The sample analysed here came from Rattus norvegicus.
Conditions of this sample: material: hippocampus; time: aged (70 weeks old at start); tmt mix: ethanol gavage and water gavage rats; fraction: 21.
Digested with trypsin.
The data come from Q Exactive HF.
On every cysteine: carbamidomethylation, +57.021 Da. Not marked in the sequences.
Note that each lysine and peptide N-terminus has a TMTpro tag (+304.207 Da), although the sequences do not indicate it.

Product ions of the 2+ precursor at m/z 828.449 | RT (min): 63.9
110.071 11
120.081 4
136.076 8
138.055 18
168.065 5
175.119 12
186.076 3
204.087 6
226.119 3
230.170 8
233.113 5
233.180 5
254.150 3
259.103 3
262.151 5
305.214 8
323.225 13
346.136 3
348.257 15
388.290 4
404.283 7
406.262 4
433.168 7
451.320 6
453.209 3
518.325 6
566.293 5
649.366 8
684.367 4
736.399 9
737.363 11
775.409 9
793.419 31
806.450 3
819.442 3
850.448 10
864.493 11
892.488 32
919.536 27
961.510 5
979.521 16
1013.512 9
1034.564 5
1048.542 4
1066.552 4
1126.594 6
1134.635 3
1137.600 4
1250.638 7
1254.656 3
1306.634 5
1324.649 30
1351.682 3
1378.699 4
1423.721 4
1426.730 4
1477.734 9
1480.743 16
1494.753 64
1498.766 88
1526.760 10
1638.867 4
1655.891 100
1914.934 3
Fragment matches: 175.119 is y(1) +R | 806.450 is y(6) | 919.536 is y(7) +L | 1034.564 is y(8) +D | 1250.638 is y(10) +SE | 406.262 is b(1) +T | 737.363 is b(4) +SED | 850.448 is b(5) +L | 1013.512 is b(6) +Y | 1126.594 is b(7) +L | 1254.656 is b(8) +Q | 819.442 is precursor-18(2+) | 1655.891 is precursor | 136.076 is Imm-Y | 305.214 is intact tag
Proposed sequence: TSEDLYLQLNR
Reliability: 90%
Other candidates: nothing close
Modifications: only the fixed ones | Elemental formula: C66[13C]7H119N17[15N]2O24 | Bond coverage: 8 of 10 | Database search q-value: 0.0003 | Taxon: Rattus norvegicus